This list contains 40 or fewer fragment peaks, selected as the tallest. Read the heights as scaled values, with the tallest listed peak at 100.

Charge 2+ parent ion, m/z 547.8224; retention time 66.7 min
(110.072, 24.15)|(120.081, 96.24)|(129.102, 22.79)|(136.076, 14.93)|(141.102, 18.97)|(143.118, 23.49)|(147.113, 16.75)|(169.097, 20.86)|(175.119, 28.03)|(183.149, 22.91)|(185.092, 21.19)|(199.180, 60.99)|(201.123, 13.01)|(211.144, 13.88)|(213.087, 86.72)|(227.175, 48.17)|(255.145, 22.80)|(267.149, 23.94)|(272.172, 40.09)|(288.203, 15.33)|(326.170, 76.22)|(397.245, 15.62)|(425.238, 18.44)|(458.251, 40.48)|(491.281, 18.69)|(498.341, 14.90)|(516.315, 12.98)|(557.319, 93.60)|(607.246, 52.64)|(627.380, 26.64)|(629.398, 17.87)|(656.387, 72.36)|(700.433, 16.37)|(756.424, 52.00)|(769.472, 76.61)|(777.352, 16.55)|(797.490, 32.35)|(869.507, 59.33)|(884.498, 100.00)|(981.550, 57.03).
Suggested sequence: IPDLVVWPR, probability 0.99
Elemental formula: C53H83N13O12
Calculated monoisotopic mass: 1093.6284 Da
Explained intensity: 52%
Residues whose order the peaks leave open: none
Fragment annotation:
  175.12 y1
  272.17 y2
  458.25 y3
  557.32 y4
  656.39 y5
  769.47 y6
  884.50 y7
  981.55 y8
  491.28 y8++
  211.14 b2
  326.17 b3
  255.15 y2-NH3
  183.15 a2
  185.09 int PD-CO
  213.09 int PD
  425.24 int PDLV

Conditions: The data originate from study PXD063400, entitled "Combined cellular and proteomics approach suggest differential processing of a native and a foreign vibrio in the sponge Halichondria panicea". The sample: organism: Halichondria panicea; material: dissociated sponge cells. The protease used was trypsin. The instrument was Q Exactive Plus, and the fragmentation method was HCD.